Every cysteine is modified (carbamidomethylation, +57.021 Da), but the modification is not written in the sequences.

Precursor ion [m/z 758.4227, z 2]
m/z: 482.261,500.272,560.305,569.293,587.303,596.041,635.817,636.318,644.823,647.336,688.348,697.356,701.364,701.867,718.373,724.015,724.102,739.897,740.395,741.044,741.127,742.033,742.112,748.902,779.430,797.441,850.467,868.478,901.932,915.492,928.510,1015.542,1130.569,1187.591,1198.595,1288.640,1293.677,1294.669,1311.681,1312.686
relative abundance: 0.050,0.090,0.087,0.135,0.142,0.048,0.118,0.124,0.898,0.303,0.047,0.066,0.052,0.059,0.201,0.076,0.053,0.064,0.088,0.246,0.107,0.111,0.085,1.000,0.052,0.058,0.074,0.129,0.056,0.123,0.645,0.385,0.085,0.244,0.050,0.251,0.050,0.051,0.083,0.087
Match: no peptide assigned
Precursor neutral mass: 1514.831 Da

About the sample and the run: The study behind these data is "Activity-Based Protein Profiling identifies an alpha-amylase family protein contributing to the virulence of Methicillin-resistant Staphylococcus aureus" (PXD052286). Species of origin: Staphylococcus aureus. Sample conditions: strain: USA300 JE2; material: cells; medium: tryptic soy agar with 100 mM MgCl2; time: 24 h growth; extract: streptavidin enrichment of probe-labelled proteins. enzyme=trypsin. Spectra from LTQ Orbitrap, fragmentation method CID.